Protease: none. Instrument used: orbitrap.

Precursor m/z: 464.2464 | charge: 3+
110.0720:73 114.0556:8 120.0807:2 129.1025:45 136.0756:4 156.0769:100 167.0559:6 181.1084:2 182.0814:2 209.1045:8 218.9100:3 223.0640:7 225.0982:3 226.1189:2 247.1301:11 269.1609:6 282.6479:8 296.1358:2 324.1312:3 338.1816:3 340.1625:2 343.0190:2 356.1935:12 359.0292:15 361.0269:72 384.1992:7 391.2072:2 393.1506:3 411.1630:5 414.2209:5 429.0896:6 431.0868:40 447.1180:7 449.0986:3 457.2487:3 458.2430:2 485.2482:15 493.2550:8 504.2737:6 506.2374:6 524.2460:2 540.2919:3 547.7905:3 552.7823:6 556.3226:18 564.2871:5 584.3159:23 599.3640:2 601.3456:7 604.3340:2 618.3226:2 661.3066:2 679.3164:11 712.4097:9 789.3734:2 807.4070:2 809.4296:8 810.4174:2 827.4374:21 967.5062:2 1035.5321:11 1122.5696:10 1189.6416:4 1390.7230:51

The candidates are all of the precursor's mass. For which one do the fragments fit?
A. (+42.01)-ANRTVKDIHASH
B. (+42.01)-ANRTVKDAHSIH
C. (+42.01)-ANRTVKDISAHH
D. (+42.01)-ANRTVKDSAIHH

B ((+42.01)-ANRTVKDAHSIH).

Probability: 0.99
Identified fragments:
ion	m/z
Imm-H	110.0720
b1+	114.0556
y1+	156.0769
internal-AH-CO	181.1084
internal-AH	209.1045
internal-HS	225.0982
y4++	247.1301
y2+	269.1609
y5++	282.6479
internal-AHS	296.1358
internal-DAH	324.1312
y3-H2O+	338.1816
y6++	340.1625
y3+	356.1935
b3+	384.1992
internal-DAHS	411.1630
b7++	414.2209
a4+	457.2487
precursor-H2O+++	458.2430
b4+	485.2482
y4+	493.2550
y9++	504.2737
b10-H2O++	552.7823
a5+	556.3226
y5+	564.2871
b5+	584.3159
b11++	618.3226
y6-H2O+	661.3066
y6+	679.3164
b6+	712.4097
y7+	807.4070
b7-H2O+	809.4296
b7-NH3+	810.4174
b7+	827.4374
b9+	1035.5321
b10+	1122.5696
precursor+	1390.7230